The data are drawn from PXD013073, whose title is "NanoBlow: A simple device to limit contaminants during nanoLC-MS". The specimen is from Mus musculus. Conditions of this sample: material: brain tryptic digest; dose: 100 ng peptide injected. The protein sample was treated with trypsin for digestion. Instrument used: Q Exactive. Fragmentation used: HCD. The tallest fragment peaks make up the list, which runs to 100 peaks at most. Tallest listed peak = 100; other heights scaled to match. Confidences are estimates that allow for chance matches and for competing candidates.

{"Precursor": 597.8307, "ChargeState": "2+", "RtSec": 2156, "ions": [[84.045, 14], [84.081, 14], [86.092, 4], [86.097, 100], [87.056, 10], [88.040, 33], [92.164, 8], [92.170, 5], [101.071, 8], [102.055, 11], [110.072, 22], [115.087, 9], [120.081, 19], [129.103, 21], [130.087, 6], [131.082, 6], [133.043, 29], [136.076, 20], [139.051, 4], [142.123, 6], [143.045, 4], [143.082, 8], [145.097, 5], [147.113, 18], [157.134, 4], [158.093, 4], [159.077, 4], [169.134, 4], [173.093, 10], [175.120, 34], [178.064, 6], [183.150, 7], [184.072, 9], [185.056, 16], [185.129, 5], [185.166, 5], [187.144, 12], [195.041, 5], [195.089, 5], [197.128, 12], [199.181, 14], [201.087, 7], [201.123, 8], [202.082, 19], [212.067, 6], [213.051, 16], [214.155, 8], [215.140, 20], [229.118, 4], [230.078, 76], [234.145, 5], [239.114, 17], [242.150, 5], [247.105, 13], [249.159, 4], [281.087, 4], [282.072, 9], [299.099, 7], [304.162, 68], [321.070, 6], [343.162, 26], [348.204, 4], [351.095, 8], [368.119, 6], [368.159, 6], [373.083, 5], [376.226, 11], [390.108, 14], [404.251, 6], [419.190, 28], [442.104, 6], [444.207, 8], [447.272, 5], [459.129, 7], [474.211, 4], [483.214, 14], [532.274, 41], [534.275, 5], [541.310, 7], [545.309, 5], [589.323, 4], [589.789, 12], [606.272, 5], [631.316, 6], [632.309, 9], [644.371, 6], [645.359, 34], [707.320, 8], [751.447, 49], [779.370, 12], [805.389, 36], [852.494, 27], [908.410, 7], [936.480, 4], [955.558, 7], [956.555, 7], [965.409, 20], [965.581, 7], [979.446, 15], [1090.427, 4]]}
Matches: {"NDITPLHVASK": 0.99}
PTMs: none; Chemical formula: C52H87N15O17; Theoretical neutral mass: 1193.6404 Da; Explained intensity: 37%; Backbone bonds with an ion: 7 of 10; From protein: Ankyrin-3 (Ank3, G5E8K5); Protein positions: 250-260; Species: Mus musculus; Neutral mass: 1193.647 Da; Order not shown by the fragments: N1-D2, P5-L6, V8-A9
Identified fragments:
147.113: y(1) +K
234.145: y(2) +S
404.251: y(4) +VA
541.310: y(5) +H
751.447: y(7) +PL
376.226: y(7)++
852.494: y(8) +T
965.581: y(9) +I
230.078: b(2) +ND
343.162: b(3) +I
444.207: b(4) +T
129.103: y(1)-H2O
130.087: y(1)-NH3
212.067: b(2)-H2O
213.051: b(2)-NH3
87.056: a(1)
202.082: a(2)
348.204: internal PLH
447.272: internal PLHV
84.081: immonium K-NH3
86.097: immonium L/I
88.040: immonium D
110.072: immonium H
Further peaks fit a co-eluting peptide: DNC(cam)C(cam)ILDER (2+), giving y(1) 175.120, y(2) 304.162, b(3) 390.108, y(3) 419.190, y(4) 532.274, y(5) 645.359, y(6) 805.389